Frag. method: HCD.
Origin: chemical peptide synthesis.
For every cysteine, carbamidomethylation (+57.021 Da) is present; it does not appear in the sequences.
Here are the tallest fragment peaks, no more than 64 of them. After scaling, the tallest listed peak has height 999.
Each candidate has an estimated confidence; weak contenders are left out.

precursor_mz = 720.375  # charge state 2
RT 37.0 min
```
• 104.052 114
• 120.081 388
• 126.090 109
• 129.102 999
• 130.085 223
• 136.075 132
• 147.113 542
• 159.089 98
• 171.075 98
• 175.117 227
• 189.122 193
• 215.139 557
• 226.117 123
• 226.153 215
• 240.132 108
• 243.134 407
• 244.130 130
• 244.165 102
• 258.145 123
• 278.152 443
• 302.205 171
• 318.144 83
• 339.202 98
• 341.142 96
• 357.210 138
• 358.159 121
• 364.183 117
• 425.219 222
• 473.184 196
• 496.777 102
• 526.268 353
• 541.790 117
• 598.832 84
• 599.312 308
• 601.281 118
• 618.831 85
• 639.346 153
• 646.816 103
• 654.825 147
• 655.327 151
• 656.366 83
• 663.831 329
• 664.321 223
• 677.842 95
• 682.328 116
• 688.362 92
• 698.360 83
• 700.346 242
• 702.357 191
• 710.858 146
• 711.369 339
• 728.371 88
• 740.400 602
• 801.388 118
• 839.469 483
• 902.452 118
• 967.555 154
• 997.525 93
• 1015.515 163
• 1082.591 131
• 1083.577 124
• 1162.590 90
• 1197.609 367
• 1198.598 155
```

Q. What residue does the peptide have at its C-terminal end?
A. It is lysine (K).

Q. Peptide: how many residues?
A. The peptide has 12 residues.

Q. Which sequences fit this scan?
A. LEDDKVTITFMK
Chance of being right: 99%
Alternative assignments: nothing close

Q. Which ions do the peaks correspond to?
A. 104.052 is Imm-M | 120.081 is Imm-F | 129.102 is y1-H2O | 130.085 is y1-NH3 | 147.113 is y1 | 215.139 is a2 | 243.134 is b2 | 244.130 is internal DK | 278.152 is y2 | 358.159 is b3 | 425.219 is y3 | 473.184 is b4 | 526.268 is y4 | 541.790 is y9 2+ | 599.312 is y10 2+ | 601.281 is b5 | 639.346 is y5 | 654.825 is y11-H2O 2+ | 655.327 is y11-NH3 2+ | 663.831 is y11 2+ | 682.328 is b6-H2O | 700.346 is b6 | 711.369 is precursor-H2O 2+ | 740.400 is y6 | 801.388 is b7 | 839.469 is y7 | 967.555 is y8 | 997.525 is b9-H2O | 1015.515 is b9 | 1082.591 is y9 | 1162.590 is b10 | 1197.609 is y10

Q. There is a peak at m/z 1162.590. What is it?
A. The peak at m/z 1162.590 is assigned to b10, which represents the first 10 residues (LEDDKVTITF), charge 1+.

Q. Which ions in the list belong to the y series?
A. y1, y2, y3, y4, y5, y6, y7, y8, y9, y10 and y11.